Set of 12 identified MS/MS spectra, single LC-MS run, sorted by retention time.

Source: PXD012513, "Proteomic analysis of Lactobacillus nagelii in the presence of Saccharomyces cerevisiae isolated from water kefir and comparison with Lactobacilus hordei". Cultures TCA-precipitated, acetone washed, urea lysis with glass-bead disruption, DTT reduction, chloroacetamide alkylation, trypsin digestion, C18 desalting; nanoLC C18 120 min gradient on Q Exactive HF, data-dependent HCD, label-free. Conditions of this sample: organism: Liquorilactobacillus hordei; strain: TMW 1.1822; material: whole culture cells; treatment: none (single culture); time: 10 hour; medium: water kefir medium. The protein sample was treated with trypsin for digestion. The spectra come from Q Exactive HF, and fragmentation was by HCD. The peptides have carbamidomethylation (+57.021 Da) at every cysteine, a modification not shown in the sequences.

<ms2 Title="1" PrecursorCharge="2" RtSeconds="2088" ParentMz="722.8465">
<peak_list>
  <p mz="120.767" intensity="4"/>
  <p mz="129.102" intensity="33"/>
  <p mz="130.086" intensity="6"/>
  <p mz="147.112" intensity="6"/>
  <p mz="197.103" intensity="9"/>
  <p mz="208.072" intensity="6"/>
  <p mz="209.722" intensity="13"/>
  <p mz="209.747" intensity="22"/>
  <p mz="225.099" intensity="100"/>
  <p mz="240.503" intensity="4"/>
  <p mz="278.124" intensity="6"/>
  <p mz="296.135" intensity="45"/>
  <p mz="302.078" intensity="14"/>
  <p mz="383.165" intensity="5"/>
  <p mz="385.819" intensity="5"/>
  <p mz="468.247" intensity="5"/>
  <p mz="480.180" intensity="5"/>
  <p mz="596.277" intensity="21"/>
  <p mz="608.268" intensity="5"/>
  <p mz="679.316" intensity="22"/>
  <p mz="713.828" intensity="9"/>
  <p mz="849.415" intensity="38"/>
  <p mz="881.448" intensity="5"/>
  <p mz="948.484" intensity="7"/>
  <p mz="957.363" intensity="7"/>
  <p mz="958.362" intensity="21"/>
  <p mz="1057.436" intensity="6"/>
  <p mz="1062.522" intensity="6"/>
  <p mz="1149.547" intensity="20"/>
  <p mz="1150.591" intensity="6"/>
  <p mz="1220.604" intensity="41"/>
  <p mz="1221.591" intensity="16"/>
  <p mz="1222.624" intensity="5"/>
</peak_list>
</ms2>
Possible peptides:
1) SHASNVGIASNMEK: 99%
Matched peaks:
m/z 225.099: b2+
m/z 296.135: b3+
m/z 1220.604: y12+
m/z 849.415: y8+
m/z 129.102: y1-H2O+
m/z 679.316: y6+
m/z 596.277: b6+
m/z 1149.547: y11+
m/z 713.828: parent-H2O++
m/z 197.103: a2+
m/z 948.484: y9+
m/z 278.124: b3-H2O+
m/z 147.112: y1+
m/z 130.086: y1-NH3+
m/z 1062.522: y10+
m/z 608.268: y5+
m/z 383.165: b4+
m/z 480.180: b5-NH3+

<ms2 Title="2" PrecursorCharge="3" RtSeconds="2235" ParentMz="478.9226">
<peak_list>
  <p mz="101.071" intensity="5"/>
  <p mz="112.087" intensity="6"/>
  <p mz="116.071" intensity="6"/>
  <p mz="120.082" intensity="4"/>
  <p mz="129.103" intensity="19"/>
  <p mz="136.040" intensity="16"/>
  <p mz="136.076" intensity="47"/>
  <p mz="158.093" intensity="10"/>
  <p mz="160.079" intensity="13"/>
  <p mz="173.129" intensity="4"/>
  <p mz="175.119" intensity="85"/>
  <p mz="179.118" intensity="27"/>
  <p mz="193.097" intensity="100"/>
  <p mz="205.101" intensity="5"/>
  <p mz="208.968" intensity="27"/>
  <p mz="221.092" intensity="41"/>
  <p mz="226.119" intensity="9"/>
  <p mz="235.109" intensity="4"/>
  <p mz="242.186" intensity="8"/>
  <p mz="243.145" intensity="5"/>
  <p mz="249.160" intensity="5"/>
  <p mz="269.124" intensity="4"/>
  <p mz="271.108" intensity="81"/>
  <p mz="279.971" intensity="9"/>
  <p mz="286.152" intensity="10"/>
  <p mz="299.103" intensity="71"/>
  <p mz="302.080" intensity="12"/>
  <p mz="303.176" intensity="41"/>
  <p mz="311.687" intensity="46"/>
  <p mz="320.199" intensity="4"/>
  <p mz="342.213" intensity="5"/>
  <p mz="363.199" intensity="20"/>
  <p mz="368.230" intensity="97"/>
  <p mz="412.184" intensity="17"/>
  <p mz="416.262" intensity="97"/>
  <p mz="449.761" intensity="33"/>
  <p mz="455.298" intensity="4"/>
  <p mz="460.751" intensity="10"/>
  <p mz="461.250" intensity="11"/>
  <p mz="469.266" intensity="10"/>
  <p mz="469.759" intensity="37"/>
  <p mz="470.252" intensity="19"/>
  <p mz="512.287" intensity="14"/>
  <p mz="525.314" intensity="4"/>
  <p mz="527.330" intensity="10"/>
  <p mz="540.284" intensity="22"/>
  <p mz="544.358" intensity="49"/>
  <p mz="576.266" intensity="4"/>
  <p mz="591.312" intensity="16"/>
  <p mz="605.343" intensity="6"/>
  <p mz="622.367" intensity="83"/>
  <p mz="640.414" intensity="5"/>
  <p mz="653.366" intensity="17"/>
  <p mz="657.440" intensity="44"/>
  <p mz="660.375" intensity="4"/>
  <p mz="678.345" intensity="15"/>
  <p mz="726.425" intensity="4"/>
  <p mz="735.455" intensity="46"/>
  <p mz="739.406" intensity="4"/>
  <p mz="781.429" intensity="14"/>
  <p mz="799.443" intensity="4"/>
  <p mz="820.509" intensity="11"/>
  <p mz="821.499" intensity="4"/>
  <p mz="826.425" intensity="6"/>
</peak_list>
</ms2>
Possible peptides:
1) NKVIGSGTSLDTSR: 90%
Matched peaks:
m/z 175.119: y1+
m/z 363.199: y3+
m/z 591.312: y5+
m/z 678.345: y6+
m/z 158.093: y1-NH3+
m/z 226.119: b2-NH3+
m/z 112.087: R-NH3 immonium
m/z 243.145: b2+
m/z 342.213: b3+
m/z 739.406: b8-H2O+
m/z 455.298: b4+

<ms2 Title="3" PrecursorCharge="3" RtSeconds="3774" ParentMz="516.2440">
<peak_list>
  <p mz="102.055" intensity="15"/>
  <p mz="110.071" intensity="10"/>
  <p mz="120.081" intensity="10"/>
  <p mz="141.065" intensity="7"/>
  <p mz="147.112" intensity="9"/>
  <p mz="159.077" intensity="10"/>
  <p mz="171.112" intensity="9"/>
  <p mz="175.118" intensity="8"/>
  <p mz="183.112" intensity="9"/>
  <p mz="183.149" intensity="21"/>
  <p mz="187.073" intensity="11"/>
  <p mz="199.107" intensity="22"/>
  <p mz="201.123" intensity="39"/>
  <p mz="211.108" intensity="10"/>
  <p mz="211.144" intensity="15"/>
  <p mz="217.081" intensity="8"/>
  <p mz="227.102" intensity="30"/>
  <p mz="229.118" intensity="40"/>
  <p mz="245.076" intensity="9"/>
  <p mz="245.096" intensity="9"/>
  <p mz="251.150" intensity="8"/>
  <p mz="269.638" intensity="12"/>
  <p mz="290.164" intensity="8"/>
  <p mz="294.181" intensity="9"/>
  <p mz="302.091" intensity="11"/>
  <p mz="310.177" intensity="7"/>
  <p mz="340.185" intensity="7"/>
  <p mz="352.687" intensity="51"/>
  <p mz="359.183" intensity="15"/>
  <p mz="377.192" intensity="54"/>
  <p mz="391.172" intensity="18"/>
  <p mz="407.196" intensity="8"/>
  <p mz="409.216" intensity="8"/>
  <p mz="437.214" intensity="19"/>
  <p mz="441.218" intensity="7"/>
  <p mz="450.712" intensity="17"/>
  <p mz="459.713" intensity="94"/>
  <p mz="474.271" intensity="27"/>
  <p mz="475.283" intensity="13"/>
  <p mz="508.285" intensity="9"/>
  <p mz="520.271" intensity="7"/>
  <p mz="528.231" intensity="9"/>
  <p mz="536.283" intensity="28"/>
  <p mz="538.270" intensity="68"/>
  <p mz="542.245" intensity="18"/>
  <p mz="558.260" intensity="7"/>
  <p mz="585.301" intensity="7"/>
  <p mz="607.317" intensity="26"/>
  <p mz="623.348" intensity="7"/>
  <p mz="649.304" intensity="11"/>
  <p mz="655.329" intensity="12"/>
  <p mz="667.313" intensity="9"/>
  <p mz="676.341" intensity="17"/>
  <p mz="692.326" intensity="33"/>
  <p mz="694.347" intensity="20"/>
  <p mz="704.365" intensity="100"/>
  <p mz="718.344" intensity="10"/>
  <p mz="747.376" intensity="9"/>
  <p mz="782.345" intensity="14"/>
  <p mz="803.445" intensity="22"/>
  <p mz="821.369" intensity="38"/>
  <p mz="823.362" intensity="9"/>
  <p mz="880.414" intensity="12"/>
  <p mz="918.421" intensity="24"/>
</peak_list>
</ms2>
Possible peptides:
1) ADIHVASADEPM[+15.9949]FK: 99%
Matched peaks:
m/z 538.270: y4+
m/z 536.283: b5+
m/z 474.271: y4-CH4SO+
m/z 607.317: b6+
m/z 694.347: b7+
m/z 437.214: b4+
m/z 676.341: b7-H2O+
m/z 102.055: E immonium
m/z 782.345: y6+
m/z 880.414: b9+
m/z 269.638: y4++
m/z 649.304: y5-H2O+
m/z 187.073: b2+
m/z 120.081: F immonium
m/z 110.071: H immonium
m/z 718.344: y6-CH4SO+
m/z 159.077: a2+
m/z 294.181: y2+
m/z 147.112: y1+
m/z 667.313: y5+
m/z 747.376: b8-H2O+
m/z 508.285: a5+
m/z 441.218: y3+

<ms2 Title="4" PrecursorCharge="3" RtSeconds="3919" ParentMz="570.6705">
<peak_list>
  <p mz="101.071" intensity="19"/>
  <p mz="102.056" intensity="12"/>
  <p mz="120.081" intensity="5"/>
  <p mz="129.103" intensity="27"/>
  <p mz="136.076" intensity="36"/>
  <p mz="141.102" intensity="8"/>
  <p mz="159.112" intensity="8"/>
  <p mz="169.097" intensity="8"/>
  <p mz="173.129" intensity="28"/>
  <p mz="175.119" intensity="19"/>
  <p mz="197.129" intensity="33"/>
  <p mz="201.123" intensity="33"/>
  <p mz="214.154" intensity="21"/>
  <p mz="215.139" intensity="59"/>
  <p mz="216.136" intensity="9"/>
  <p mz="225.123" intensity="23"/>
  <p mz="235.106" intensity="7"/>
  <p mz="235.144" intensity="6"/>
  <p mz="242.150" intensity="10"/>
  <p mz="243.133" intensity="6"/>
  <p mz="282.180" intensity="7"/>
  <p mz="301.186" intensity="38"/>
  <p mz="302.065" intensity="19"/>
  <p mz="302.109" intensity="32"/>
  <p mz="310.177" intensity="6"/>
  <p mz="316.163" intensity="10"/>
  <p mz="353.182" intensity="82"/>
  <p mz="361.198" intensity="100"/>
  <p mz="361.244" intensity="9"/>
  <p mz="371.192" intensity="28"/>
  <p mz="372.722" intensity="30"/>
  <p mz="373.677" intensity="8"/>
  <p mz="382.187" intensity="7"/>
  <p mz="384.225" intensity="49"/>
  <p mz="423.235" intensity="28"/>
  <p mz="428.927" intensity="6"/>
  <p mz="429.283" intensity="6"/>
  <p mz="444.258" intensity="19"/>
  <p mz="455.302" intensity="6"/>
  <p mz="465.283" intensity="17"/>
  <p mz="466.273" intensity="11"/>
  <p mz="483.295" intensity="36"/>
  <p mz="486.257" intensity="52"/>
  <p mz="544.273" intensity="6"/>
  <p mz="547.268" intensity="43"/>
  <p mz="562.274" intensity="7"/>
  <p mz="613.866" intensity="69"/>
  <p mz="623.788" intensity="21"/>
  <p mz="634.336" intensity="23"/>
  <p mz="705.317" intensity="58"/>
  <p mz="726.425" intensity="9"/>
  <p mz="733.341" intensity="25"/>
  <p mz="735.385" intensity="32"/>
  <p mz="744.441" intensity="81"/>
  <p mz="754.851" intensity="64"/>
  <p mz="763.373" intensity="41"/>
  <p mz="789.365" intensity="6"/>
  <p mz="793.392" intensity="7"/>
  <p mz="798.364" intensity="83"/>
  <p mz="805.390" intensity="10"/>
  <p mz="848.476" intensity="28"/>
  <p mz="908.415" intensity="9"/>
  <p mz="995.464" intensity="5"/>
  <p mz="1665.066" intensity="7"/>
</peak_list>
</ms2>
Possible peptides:
1) EIQIPASKVPAFKPGK: 90%
Matched peaks:
m/z 353.182: b3-H2O+
m/z 744.441: y7+
m/z 613.866: y12++
m/z 215.139: a2+
m/z 384.225: internal-PASK
m/z 301.186: y3+
m/z 372.722: y7++
m/z 371.192: b3+
m/z 129.103: y1-H2O+
m/z 225.123: b2-H2O+
m/z 444.258: internal-PAFK
m/z 101.071: Q immonium
m/z 102.056: a1+
m/z 316.163: internal-PAF
m/z 282.180: internal-IPA
m/z 243.133: b2+
m/z 429.283: y4+
m/z 120.081: F immonium
Probably mixed in: HIATPNEVLTSGETIK [z=3] - y3+ 361.244, b4+ 423.235, y6+ 634.336, y7+ 735.385, b7+ 763.373, y8+ 848.476

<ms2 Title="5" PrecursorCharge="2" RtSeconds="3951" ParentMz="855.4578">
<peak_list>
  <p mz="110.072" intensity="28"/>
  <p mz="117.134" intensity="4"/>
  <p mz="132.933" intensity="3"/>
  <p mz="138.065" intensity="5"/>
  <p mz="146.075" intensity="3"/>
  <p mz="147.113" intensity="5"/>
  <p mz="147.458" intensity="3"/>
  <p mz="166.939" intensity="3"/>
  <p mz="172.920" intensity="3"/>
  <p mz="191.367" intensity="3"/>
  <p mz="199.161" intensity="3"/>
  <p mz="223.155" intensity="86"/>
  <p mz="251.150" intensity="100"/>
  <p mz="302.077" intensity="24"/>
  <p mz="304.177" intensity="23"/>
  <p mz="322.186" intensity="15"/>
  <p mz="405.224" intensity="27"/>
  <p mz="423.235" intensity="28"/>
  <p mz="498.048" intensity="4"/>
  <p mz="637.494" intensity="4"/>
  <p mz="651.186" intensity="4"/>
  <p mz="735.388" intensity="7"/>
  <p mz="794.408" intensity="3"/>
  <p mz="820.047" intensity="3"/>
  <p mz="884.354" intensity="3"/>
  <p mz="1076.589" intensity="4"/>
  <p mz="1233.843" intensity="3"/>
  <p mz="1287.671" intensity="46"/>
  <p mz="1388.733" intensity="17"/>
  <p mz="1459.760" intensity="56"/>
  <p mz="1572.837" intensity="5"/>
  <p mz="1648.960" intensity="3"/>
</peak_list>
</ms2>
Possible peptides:
1) HIATPNEVLTSGETIK: 90%
Matched peaks:
m/z 251.150: b2+
m/z 223.155: a2+
m/z 1459.760: y14+
m/z 1287.671: y12+
m/z 423.235: b4+
m/z 110.072: H immonium
m/z 405.224: b4-H2O+
m/z 304.177: b3-H2O+
m/z 1388.733: y13+
m/z 322.186: b3+
m/z 735.388: y7+
m/z 1572.837: y15+
m/z 147.113: y1+
m/z 1076.589: b10+

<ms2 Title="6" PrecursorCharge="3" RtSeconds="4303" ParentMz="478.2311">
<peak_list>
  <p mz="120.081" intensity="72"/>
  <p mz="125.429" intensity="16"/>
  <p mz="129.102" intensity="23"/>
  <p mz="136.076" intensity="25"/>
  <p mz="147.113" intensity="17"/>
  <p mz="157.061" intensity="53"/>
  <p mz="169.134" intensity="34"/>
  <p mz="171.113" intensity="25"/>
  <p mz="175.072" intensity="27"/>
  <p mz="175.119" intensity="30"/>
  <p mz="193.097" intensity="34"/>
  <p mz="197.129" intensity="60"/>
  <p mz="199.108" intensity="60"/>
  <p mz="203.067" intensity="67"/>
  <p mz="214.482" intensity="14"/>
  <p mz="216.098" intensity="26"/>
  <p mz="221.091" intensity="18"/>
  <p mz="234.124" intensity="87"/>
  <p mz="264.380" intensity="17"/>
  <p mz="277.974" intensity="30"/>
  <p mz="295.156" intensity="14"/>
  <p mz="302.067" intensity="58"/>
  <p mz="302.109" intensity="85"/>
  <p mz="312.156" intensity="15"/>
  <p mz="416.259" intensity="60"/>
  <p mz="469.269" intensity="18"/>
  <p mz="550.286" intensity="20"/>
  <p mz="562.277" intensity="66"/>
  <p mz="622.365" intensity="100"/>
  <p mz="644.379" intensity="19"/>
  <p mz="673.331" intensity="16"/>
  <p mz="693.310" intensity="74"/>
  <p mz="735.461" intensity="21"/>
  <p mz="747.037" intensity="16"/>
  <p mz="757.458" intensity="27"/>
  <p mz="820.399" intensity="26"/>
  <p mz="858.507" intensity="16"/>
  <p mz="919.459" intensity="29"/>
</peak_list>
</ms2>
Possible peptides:
1) SDDPVVFLEHM[+15.9949]K: 90%
Matched peaks:
m/z 120.081: F immonium
m/z 203.067: b2+
m/z 919.459: y7+
m/z 175.072: a2+
m/z 820.399: y6+
m/z 129.102: y1-H2O+
m/z 147.113: y1+
m/z 673.331: y5+

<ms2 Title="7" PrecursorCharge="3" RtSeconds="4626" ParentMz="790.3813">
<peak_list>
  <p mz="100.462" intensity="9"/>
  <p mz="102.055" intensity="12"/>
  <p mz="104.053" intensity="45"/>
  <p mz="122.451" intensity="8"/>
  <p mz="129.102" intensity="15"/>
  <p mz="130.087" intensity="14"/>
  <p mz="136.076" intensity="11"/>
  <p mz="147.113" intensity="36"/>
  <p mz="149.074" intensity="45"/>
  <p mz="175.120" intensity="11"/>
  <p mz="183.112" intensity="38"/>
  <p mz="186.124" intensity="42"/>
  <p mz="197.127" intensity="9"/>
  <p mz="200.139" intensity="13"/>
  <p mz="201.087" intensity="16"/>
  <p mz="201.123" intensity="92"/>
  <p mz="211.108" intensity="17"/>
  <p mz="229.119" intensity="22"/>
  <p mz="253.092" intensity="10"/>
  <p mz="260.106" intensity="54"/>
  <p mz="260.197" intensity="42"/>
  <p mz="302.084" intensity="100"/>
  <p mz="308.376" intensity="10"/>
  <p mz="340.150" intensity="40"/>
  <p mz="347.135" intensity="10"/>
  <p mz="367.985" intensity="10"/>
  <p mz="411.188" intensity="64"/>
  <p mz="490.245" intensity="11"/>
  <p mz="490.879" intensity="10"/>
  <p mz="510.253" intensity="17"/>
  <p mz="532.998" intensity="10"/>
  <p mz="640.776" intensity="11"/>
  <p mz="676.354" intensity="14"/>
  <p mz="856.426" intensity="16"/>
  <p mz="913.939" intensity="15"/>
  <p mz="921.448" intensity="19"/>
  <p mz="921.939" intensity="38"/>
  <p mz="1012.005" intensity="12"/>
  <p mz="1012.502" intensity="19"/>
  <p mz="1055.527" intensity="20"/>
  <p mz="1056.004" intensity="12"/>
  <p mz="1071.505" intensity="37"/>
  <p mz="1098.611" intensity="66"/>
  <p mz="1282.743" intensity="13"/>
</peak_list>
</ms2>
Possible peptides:
1) MQSPVVEQLSEEM[+15.9949]GDKVTFAK: 90%
Matched peaks:
m/z 201.123: y2-NH3+
m/z 260.106: b2+
m/z 104.053: M immonium
m/z 183.112: y3++
m/z 147.113: y1+
m/z 1055.527: y19++
m/z 1012.502: b9+
m/z 129.102: y1-H2O+
m/z 913.939: y16++
m/z 130.087: y1-NH3+
m/z 200.139: y2-H2O+
m/z 102.055: E immonium
m/z 1012.005: y18++
m/z 347.135: b3+

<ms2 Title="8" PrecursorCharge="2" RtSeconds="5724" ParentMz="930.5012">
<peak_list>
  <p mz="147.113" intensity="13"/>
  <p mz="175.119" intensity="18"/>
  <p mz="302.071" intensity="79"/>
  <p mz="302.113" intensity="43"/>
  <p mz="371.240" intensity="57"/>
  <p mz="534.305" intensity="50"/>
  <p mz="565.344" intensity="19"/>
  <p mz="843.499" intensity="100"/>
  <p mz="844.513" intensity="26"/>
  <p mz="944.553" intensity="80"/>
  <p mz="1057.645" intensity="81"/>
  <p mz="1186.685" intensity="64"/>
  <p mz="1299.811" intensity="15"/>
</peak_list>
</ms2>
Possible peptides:
1) LAM[+15.9949]NDLEITPVIYPVR: 90%
Matched peaks:
m/z 843.499: y7+
m/z 1057.645: y9+
m/z 944.553: y8+
m/z 1186.685: y10+
m/z 371.240: y3+
m/z 534.305: y4+
m/z 175.119: y1+

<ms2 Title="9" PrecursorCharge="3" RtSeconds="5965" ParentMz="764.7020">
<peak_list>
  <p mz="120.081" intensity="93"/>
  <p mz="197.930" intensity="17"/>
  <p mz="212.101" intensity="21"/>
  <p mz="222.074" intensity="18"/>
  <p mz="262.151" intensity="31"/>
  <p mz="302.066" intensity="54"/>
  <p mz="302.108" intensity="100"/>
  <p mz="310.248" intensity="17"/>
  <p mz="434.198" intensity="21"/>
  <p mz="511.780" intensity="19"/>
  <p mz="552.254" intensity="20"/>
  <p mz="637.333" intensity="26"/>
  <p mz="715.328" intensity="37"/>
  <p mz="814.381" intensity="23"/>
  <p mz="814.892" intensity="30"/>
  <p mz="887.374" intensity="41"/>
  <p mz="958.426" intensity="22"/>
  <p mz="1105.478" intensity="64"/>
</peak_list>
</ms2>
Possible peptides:
1) ISFM[+15.9949]GLPTPNLFAGGENMHSR: 85%
2) LSFM[+15.9949]GLPTPNLFAGGENMHSR: 5%
The I/L forms fit the peaks equally well.
Matched peaks (first sequence):
m/z 120.081: F immonium
m/z 1105.478: y10+
m/z 887.374: y8+
m/z 715.328: y13++
m/z 262.151: y2+
m/z 814.381: y15++
m/z 958.426: y9+
m/z 212.101: internal-PN
m/z 552.254: b5+

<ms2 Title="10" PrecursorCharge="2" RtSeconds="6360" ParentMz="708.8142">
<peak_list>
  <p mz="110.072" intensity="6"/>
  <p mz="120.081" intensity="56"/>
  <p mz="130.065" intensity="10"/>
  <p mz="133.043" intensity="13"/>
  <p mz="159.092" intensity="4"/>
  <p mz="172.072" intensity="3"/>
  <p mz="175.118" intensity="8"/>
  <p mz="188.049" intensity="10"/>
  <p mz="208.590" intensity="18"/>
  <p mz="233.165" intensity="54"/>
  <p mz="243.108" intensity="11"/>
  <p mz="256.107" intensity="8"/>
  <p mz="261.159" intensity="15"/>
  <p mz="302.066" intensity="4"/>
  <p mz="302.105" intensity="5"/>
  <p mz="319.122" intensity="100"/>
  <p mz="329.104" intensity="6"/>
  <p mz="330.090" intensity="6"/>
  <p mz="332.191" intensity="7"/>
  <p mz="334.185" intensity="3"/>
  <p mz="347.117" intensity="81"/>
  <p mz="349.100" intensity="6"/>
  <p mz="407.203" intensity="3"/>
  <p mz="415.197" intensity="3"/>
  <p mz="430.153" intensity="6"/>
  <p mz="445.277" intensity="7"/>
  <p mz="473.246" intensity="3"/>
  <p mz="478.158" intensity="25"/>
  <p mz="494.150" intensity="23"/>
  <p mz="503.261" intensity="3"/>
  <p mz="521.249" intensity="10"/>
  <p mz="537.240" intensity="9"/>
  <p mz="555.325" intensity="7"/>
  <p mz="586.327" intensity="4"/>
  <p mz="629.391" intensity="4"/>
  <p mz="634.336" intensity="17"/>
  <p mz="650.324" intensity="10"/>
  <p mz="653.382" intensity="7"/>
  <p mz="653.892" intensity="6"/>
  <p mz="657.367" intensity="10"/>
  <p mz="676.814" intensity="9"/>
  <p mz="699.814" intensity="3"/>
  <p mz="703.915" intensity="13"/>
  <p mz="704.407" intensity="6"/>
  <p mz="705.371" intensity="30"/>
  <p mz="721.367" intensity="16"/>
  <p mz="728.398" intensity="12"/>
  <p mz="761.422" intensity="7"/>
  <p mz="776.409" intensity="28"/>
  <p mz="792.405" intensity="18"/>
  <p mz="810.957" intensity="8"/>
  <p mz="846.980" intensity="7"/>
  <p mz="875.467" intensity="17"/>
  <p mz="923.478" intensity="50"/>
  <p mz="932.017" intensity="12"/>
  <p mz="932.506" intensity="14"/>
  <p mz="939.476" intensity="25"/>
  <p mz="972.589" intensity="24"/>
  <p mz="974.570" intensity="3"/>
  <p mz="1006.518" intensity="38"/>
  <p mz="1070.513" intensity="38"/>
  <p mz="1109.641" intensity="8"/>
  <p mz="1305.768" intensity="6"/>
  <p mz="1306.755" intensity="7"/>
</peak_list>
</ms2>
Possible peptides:
1) CWM[+15.9949]FAALNTMR: 98%
Matched peaks:
m/z 319.122: a2+
m/z 347.117: b2+
m/z 120.081: F immonium
m/z 923.478: y8+
m/z 1006.518: y9-CH4SO+
m/z 1070.513: y9+
m/z 705.371: y6+
m/z 776.409: y7+
m/z 494.150: b3+
m/z 634.336: y5+
m/z 133.043: a1+
m/z 521.249: y4+
m/z 676.814: parent-CH4SO++
m/z 175.118: y1+
m/z 430.153: b3-CH4SO+
m/z 329.104: b2-H2O+
m/z 159.092: W immonium
m/z 699.814: parent-H2O++
m/z 407.203: y3+
Probably mixed in: FLGNAVDTPVHPFVAILGGAK [z=3] - b2+ 261.159, y4+ 332.191, y5+ 445.277, b5+ 503.261, y10+ 972.589, y11+ 1109.641, y13+ 1305.768

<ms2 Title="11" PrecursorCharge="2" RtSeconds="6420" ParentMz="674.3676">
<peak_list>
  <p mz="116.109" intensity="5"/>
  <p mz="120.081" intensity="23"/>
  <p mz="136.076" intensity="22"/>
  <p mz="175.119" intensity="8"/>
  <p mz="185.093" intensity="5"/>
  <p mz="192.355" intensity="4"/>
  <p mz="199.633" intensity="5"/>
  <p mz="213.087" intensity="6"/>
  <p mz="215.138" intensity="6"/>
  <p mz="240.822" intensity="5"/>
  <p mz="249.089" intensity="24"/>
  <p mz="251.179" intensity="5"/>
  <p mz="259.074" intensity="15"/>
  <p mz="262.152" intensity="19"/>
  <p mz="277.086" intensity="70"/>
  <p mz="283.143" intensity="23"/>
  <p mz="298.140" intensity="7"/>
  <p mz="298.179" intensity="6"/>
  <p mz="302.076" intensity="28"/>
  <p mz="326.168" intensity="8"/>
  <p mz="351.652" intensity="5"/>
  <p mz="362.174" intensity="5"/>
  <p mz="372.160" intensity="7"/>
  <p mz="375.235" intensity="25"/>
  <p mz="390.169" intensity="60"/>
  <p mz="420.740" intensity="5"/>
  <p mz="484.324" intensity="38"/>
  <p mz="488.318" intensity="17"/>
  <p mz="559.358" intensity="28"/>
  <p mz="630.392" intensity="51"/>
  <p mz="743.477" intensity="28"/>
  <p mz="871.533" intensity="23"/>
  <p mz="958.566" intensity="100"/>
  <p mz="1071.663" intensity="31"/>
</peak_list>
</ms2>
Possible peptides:
1) M[+15.9949]EISQLAAIISR: 99%
Matched peaks:
m/z 958.566: y9+
m/z 277.086: b2+
m/z 390.169: b3+
m/z 630.392: y6+
m/z 1071.663: y10+
m/z 559.358: y5+
m/z 743.477: y7+
m/z 375.235: y3+
m/z 249.089: a2+
m/z 871.533: y8+
m/z 262.152: y2+
m/z 488.318: y4+
m/z 259.074: b2-H2O+
m/z 175.119: y1+
m/z 326.168: b3-CH4SO+
m/z 372.160: b3-H2O+
m/z 213.087: b2-CH4SO+
m/z 362.174: a3+

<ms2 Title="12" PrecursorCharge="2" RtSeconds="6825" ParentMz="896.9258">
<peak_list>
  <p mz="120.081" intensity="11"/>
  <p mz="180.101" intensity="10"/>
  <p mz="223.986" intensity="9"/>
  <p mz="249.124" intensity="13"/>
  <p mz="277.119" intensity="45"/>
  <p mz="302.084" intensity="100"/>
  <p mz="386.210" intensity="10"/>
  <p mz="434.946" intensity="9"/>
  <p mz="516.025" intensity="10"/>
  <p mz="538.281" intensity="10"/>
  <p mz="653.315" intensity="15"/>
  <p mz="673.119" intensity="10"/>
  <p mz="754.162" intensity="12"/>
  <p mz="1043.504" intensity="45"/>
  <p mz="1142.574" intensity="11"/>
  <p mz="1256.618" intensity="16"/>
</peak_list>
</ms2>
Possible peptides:
1) FELM[+15.9949]NVNYIDDYLK: 90%
Matched peaks:
m/z 1043.504: y8+
m/z 277.119: b2+
m/z 1256.618: y10+
m/z 653.315: y5+
m/z 249.124: a2+
m/z 120.081: F immonium
m/z 1142.574: y9+